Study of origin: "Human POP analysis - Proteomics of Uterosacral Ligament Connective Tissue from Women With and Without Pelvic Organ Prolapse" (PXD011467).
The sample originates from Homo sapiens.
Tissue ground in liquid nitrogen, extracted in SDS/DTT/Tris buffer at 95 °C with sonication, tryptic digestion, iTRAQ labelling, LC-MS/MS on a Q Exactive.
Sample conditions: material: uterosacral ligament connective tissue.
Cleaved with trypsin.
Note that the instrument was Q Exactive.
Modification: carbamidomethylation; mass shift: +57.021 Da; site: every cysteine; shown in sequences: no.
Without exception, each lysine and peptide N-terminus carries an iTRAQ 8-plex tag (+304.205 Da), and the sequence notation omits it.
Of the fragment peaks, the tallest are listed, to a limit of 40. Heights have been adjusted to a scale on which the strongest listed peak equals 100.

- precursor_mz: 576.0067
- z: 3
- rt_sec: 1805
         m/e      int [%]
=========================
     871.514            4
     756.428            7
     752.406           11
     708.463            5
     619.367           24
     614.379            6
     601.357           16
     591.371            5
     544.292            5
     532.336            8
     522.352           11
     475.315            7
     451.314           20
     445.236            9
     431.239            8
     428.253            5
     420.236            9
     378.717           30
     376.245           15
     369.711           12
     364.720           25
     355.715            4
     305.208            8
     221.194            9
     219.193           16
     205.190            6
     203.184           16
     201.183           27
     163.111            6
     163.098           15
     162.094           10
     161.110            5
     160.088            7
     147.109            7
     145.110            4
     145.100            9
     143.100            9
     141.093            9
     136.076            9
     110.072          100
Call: AVGSHVYSVAK
Confidence: almost certain, 99%
Alternative assignments: -
Chemical formula: C64[13C]14H128N20[15N]2O21
Monoisotopic mass: 1725.0035 Da
Precursor mass error: -3.0 ppm
Explained intensity: 55%
Bonds covered: 8 of 10
From protein: Phosphoglucomutase-like protein 5 (PGM5, Q15124)
Residues: 465-475
Protein's organism: Homo sapiens
Order taken from the database: Y7-V9
What each peak is: 451.31: y1, 522.35: y2, 871.51: y5, 376.25: b1, 475.32: b2, 532.34: b3, 619.37: b4, 756.43: b5, 378.72: b5++, 428.25: b6++, 601.36: b4-H2O, 369.71: b5-H2O++, 544.29: b8-H2O++, 591.37: a4, 110.07: imm H, 136.08: imm Y, 305.21: cleaved tag